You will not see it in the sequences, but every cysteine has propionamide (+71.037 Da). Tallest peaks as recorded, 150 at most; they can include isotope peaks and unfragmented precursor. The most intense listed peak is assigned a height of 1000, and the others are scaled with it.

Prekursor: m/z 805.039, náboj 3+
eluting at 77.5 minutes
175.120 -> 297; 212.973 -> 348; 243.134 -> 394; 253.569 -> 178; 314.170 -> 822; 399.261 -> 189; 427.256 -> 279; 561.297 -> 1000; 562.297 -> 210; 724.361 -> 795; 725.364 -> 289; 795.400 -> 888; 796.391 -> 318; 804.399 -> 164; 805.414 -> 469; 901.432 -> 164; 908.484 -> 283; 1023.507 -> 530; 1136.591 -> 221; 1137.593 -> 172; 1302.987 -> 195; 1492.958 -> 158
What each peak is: 175.120: y1+, 243.134: b2+, 314.170: b3+, 399.261: a4+, 427.256: b4+, 561.297: y5+, 562.297: y5+ isotope, 724.361: y6+, 725.364: y6+ isotope, 795.400: y7+, 908.484: y8+, 1023.507: y9+, 1136.591: y10+, 1137.593: y10+ isotope
Putative peptide: LEAITDEENDM[Oxidation]LDLAYGLTDR
Est. probability: 99%
Formula: C101H161N25O41S
Monoisotopic mass: 2412.1003 Da
Share of listed intensity explained: 76%
Cleavages seen: 10 of 20
Source protein: Adrenodoxin, mitochondrial (FDX1, P00257)
Position in protein: 125-145
Taxon: Bos taurus

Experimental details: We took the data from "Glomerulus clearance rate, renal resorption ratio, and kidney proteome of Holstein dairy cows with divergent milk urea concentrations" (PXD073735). Taxon: Bos taurus. Conditions of this sample: strain: German Holstein; material: kidney cortex and medulla; medium: total mixed ration, 15% crude protein. Proteolysis was carried out with trypsin. MS instrument: Q Exactive HF.